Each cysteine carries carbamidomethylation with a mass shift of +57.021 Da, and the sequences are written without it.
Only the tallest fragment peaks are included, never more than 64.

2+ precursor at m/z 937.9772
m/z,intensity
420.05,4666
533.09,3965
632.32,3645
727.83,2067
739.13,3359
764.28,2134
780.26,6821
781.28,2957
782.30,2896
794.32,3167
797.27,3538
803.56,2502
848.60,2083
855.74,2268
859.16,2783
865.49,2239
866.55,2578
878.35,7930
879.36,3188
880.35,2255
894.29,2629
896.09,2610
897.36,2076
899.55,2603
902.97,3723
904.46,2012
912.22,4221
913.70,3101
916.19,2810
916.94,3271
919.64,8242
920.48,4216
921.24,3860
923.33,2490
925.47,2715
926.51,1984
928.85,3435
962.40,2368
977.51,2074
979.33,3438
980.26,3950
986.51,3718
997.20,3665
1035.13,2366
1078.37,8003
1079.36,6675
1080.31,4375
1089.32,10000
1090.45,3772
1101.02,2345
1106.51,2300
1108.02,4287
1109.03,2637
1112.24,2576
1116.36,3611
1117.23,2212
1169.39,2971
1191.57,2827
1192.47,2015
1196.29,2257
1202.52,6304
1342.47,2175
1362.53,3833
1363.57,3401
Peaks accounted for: {"1078.37": "y10", "878.35": "y8", "780.26": "b8-NH3", "1079.36": "y10 M+1", "420.05": "y4", "533.09": "y5", "1362.53": "y13", "632.32": "y6", "797.27": "b8", "928.85": "parent-H2O(2+)", "1363.57": "y13 M+1", "879.36": "y8 M+1", "781.28": "b8-NH3 M+1", "1191.57": "y11", "1342.47": "b13", "1192.47": "y11 M+1"}
First choice: GNVELGNITVDMVLGGMR
Match confidence: 99%
PTMs: none | Formula: C78H135N23O26S2 | Monoisotopic mass: 1873.9390 Da | Mass error: +0.4 ppm | Cleavages seen: 7 of 17 | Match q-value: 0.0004 | Observed mass: 1873.940 Da

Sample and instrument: Digestion protease: trypsin. The method of fragmentation was CID. Fragments were measured at unit resolution, so match them within 0.5 m/z.